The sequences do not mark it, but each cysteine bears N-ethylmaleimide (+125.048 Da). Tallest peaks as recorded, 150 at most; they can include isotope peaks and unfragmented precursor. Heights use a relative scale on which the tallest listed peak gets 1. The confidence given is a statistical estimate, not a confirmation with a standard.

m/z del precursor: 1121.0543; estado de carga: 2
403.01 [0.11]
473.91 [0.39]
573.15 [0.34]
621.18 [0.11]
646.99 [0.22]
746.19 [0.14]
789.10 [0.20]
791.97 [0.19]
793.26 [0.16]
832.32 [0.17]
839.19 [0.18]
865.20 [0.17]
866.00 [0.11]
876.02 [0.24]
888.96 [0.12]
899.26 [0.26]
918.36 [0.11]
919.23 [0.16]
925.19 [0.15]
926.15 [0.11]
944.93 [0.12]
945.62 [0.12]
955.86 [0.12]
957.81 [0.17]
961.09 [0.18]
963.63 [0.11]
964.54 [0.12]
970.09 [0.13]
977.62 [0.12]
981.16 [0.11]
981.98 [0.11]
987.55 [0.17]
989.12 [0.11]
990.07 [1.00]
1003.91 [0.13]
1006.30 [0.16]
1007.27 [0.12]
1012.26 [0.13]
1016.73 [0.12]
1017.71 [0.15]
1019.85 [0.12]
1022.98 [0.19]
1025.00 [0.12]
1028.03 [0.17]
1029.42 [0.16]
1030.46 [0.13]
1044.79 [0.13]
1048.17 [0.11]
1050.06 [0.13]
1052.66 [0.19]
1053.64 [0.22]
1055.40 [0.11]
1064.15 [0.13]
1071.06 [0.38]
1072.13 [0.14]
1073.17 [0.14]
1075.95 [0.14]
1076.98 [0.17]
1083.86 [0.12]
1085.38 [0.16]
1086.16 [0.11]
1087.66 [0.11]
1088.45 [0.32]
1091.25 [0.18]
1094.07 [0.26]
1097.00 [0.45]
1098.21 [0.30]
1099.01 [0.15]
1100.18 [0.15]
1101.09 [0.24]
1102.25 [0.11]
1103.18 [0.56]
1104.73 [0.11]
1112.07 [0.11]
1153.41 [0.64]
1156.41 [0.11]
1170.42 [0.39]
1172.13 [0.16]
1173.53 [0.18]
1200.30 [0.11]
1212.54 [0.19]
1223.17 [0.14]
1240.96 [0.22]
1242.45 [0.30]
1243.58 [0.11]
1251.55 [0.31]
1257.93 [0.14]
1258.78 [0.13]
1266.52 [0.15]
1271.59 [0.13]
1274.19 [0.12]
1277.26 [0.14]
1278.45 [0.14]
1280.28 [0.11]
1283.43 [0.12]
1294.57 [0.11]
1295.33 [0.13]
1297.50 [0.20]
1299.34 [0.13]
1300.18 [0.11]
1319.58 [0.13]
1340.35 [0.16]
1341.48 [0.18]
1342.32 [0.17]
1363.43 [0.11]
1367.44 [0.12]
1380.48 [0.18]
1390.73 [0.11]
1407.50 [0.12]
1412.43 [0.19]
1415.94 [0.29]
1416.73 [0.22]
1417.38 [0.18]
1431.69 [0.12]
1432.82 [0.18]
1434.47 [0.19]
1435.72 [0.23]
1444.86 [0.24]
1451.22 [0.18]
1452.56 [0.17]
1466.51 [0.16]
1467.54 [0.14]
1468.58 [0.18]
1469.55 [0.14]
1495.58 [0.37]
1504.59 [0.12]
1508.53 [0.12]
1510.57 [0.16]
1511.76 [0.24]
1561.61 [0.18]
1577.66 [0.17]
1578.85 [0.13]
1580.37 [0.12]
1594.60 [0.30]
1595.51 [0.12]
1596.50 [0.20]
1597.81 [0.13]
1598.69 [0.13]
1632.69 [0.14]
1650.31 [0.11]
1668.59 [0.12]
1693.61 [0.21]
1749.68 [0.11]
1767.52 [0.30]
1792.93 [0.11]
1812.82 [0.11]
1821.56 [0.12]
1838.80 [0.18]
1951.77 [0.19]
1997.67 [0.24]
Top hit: GYEVVVVDNLYNSSEVALDR
How sure: 0.99
Modified residues: none
Elemental formula: C98H153N25O35
Matched intensity: 24%
Bonds covered: 13 of 19
Measured neutral mass: 2240.094 Da
Stretches of unproven order: G1-V4, N12-S13, S14-E15, D19-R20
Marked peaks: 403.01 is y3 | 473.91 is y4 | 573.15 is y5 | 646.99 is b6 | 746.19 is b7 | 789.10 is y7 | 990.07 is y9 | 1088.45 is b10 | 1112.07 is precursor-H2O 2+ | 1153.41 is y10 | 1251.55 is b11 | 1266.52 is y11 | 1380.48 is y12 | 1434.47 is b13-H2O | 1452.56 is b13 | 1495.58 is y13 | 1594.60 is y14 | 1595.51 is y14 13C | 1668.59 is b15 | 1693.61 is y15 | 1749.68 is b16-H2O | 1767.52 is b16 | 1792.93 is y16 | 1838.80 is b17 | 1951.77 is b18

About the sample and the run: The proteins were cleaved with trypsin. Fragmentation was carried out by CID, with Orbitrap Fusion Lumos as the instrument. Low-resolution MS/MS; allow 0.5 m/z on fragment masses.